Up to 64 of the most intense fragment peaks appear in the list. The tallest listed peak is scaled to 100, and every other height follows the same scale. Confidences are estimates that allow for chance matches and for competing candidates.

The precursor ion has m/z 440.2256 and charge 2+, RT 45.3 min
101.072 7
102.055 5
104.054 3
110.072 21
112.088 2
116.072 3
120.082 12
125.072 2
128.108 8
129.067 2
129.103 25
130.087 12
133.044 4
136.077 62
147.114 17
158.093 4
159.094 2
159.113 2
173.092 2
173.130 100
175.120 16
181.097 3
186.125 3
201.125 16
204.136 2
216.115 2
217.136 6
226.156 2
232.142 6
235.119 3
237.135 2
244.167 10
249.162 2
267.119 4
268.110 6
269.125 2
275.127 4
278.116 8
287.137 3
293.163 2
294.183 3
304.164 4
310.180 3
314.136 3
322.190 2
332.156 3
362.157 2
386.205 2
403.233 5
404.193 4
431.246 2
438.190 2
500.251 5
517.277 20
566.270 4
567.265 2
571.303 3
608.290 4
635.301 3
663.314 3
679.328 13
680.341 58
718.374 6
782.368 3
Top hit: TVAGFC[Carbamidomethyl]PK
Conf.: 0.95
Formula: C39H62N10O11S; Error: +5.3 ppm; Share of listed intensity explained: 39%; Cleavages seen: 4 of 7; Neutral mass: 878.437 Da; Stretches of unproven order: T1-V2, G4-C6
Assignments:
m/z 147.114: y1
m/z 244.167: y2
m/z 608.290: y5
m/z 679.328: y6
m/z 201.125: b2
m/z 129.103: y1-H2O
m/z 130.087: y1-NH3
m/z 226.156: y2-H2O
m/z 173.130: a2
m/z 120.082: F immonium
m/z 133.044: C(cam) immonium

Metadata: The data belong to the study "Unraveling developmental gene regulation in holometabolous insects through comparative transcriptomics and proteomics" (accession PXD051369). Sample species: Bombyx mori. Sample conditions: material: whole animal; time: egg, freshly laid (white); stage: egg. The proteins were cleaved with trypsin. The instrument was Orbitrap Exploris 480, and the fragmentation method was HCD.